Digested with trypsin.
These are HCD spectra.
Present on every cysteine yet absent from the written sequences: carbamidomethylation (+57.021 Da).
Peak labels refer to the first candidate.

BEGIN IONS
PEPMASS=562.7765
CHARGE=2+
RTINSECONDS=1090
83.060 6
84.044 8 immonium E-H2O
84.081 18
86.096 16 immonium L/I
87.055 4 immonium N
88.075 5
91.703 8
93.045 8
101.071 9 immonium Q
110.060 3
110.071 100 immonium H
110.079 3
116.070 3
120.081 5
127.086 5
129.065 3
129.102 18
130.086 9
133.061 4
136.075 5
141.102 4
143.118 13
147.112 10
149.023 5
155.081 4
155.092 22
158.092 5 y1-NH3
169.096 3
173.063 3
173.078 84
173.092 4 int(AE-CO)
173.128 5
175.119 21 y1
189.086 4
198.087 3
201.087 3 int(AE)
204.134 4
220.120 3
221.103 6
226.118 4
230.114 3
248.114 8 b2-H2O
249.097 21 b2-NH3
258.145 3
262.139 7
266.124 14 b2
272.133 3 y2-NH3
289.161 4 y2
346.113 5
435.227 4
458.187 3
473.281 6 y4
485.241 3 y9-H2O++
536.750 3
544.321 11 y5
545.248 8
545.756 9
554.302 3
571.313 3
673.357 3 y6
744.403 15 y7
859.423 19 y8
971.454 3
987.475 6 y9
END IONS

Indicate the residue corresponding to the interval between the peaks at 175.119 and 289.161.
That is a gap of 114.042, so it matches asparagine (N) (residue mass 114.043).

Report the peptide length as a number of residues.
It contains 10 residues.

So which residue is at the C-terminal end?
That is arginine (R).

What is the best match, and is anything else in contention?
* HQDAEAAINR (0.99)

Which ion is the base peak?
The peak at m/z 110.071 is the ion immonium H, which here means the immonium ion of histidine.